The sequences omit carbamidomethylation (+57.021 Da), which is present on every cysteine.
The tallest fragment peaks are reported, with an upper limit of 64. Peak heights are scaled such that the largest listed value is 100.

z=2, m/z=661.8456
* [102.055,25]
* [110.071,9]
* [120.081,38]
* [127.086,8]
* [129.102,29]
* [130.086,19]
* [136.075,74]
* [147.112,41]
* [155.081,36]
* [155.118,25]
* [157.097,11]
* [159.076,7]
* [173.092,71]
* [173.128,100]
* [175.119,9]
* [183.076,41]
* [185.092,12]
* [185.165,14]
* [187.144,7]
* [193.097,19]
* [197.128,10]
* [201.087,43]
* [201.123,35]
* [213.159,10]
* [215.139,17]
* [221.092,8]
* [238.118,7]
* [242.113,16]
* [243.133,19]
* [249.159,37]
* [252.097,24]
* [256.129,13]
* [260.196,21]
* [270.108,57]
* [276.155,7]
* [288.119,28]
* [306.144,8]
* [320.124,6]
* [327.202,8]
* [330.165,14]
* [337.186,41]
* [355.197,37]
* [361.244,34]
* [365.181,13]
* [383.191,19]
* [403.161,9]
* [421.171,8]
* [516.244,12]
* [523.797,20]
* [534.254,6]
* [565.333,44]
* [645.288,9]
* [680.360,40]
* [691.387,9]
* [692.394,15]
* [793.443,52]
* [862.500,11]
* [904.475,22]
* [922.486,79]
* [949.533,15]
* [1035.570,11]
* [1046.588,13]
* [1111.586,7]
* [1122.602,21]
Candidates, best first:
1. EASIELDGFTLK (confidence 99%)
PTMs: none | Monoisotopic mass: 1321.6765 Da | Mass error: +0.1 ppm | Cleavages seen: 9 of 11 | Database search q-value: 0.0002 | Protein's organism: Acetivibrio thermocellus | Order taken from the database: E1-A2, G8-F9
Explained peaks:
173.128 → SI-CO internal
922.486 → y8
173.092 → a2
270.108 → b3-H2O
793.443 → y7
565.333 → y5
201.087 → b2
183.076 → b2-H2O
147.112 → y1
680.360 → y6
120.081 → imm. F
201.123 → SI internal
361.244 → y3
129.102 → y1-H2O
288.119 → b3
102.055 → a1
904.475 → y8-H2O
260.196 → y2
1122.602 → y10
243.133 → IE internal
383.191 → b4-H2O
130.086 → y1-NH3
215.139 → TL internal
330.165 → SIE internal
1035.570 → y9
197.128 → TL-H2O internal
306.144 → GFT internal
421.171 → DGFT internal
159.076 → AS internal
187.144 → TL-CO internal
320.124 → DGF internal

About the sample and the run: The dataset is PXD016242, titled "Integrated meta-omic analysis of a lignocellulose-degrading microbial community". Sample conditions: organism: SEM1b microbial consortium (Ruminiclostridium thermocellum, Coprothermobacter proteolyticus, Methanothermobacter thermautotrophicus and others); material: cells from culture; medium: spruce cellulose medium; time: 18 h. Protease: trypsin. The instrument was Q Exactive, and the fragmentation method was HCD.